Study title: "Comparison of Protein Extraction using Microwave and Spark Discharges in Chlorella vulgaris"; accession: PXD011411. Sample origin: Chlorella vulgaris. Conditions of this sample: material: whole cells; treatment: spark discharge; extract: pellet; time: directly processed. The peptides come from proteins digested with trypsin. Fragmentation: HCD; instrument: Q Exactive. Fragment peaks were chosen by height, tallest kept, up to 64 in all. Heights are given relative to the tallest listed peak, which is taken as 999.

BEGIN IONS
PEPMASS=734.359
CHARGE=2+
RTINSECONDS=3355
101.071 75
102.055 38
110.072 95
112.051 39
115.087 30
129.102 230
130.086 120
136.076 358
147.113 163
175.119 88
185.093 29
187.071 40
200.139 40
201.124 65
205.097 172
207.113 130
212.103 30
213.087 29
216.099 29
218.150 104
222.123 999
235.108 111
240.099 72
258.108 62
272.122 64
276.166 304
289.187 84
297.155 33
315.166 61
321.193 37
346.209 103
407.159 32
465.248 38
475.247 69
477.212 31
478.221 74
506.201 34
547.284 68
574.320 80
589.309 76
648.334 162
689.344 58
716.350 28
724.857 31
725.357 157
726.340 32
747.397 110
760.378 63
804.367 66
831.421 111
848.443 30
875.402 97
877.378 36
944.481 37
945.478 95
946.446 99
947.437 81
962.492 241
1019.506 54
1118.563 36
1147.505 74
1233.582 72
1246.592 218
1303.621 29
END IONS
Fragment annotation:
immonium Y	136.076
y1	175.119
a2	207.113
b2	235.108
int(DGV)	272.122
y2	276.166
int(VNT-H2O)	297.155
int(VNT)	315.166
b4	407.159
y5	547.284
y6	648.334
precursor-H2O^2	725.357
y7	747.397
y8-NH3	831.421
y8	848.443
y9-H2O	944.481
y9-NH3	945.478
y9	962.492
y11	1118.563
Best match: YADGVNTVTGVDTR (0.99)
PTMs: none
Elemental formula: C61H98N18O24
Calculated monoisotopic mass: 1466.7001 Da
Explained intensity: 35%
Bond coverage: 10 of 13
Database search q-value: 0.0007
Protein: Thylakoid lumenal protein (D9Q98_002024, A0A9D4TVW6)
Taxon: Chlorella vulgaris
Measured neutral mass: 1466.703 Da
Residues the ladder does not order: Y1-A2, G10-D12